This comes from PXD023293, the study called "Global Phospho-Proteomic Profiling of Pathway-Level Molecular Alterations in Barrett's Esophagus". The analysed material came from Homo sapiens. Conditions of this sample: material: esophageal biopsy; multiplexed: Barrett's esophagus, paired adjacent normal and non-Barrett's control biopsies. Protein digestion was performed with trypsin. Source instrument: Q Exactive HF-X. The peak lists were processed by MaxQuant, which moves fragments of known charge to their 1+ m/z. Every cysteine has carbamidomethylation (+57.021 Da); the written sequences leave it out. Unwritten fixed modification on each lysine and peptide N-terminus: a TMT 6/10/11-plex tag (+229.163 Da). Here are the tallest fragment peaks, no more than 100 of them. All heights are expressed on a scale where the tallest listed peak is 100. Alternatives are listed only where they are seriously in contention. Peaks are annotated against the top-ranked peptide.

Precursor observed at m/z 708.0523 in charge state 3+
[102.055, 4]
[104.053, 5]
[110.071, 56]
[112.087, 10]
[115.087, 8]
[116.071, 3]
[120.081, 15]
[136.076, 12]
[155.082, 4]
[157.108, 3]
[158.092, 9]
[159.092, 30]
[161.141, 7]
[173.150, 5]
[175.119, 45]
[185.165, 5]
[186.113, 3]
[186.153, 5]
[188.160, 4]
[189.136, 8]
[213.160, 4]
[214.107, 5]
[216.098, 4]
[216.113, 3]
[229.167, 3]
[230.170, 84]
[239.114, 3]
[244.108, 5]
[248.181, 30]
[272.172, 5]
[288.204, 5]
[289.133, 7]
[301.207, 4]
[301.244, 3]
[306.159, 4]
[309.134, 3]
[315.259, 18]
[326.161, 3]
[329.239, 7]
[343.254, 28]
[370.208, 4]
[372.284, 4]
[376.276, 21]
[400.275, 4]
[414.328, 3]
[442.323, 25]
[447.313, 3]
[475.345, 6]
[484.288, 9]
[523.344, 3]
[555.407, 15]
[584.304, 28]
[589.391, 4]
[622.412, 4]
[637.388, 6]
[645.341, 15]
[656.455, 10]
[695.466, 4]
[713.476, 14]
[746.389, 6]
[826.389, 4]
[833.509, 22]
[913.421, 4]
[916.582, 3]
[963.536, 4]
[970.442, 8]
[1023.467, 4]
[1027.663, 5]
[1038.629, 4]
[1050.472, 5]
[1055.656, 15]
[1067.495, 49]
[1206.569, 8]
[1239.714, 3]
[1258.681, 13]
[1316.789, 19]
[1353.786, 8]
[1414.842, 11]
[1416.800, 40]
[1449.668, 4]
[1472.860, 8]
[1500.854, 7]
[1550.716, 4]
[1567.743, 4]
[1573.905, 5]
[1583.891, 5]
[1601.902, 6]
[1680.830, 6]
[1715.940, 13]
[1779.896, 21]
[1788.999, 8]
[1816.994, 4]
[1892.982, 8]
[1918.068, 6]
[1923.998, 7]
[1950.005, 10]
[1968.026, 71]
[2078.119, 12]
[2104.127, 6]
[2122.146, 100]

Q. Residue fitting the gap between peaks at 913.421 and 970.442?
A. It works out to 57.021, which fits glycine (G) (residue mass 57.021).

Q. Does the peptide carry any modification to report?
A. No, nothing to report.

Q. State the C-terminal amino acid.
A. It is arginine (R).

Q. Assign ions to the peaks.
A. 104.053 -> immonium M | 112.087 -> immonium R-NH3 | 120.081 -> immonium F | 157.108 -> y1-H2O | 158.092 -> y1-NH3 | 159.092 -> immonium W | 175.119 -> y1 | 230.170 -> tag ion | 289.133 -> y2-NH3 | 306.159 -> y2 | 315.259 -> a1 | 343.254 -> b1 | 414.328 -> a2 | 442.323 -> b2 | 555.407 -> b3 | 656.455 -> b4 | 695.466 -> b5-H2O | 713.476 -> b5 | 826.389 -> y7 | 913.421 -> y8 | 970.442 -> y9 | 1027.663 -> a7 | 1038.629 -> b7-NH3 | 1050.472 -> y10-NH3 | 1055.656 -> b7 | 1067.495 -> y10 | 1206.569 -> y11-NH3 | 1353.786 -> b11 | 1449.668 -> y13-NH3 | 1472.860 -> a12 | 1500.854 -> b12 | 1550.716 -> y14-NH3 | 1567.743 -> y14 | 1573.905 -> a13 | 1583.891 -> b13-H2O | 1601.902 -> b13 | 1680.830 -> y15 | 1715.940 -> b14 | 1779.896 -> y16 | 1788.999 -> a15 | 1816.994 -> b15 | 2122.146 -> parent

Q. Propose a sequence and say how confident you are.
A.
#1 IVLTGWRPGSGFTNTMR, 0.99

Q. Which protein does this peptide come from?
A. Pyruvate kinase PKM (PKM, P14618), residues 510 to 526.

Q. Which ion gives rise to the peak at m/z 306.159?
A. m/z 306.159 is labelled y2, which refers to the last 2 residues (MR), charge 1+.

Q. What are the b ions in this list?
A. b1, b2, b3, b4, b5, b7, b11, b12, b13, b14 and b15.

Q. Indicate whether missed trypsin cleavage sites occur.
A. None present.